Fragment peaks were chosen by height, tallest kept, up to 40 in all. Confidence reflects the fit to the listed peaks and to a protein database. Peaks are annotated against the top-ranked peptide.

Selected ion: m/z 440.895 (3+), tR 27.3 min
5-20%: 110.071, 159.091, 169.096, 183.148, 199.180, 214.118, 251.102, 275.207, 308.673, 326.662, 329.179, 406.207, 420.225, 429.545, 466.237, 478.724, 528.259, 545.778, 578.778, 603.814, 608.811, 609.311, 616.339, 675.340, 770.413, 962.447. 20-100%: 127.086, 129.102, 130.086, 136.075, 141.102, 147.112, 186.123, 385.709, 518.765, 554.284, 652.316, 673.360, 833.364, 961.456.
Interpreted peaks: y_1-H2O 129.10 | y_1-NH3 130.09 | y_1 147.11 | a_2 186.12 | b_2 214.12 | y_2 275.21 | y_5 2+ 326.66 | y_8 2+ 518.77 | y_9 2+ 554.28 | b_10-H2O 2+ 578.78 | y_10 2+ 603.81 | y_5 652.32
Proposed sequence: NVALDRDMMKK
How sure: almost certain
Mods: none; Explained intensity: 47%; Order not shown by the fragments: L4-R6, D7-M9

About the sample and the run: The specimen is from Homo sapiens. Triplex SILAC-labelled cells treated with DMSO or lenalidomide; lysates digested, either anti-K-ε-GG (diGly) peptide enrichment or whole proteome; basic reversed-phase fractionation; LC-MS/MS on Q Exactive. Conditions of this sample: extract: whole proteome; method: triplex SILAC (light/medium/heavy), basic reversed-phase fractionation, Q Exactive; silac mix: light lenalidomide 1 uM, medium lenalidomide 10 uM, heavy DMSO; fraction: 20. The proteins underwent trypsin digestion. Fragmentation = HCD.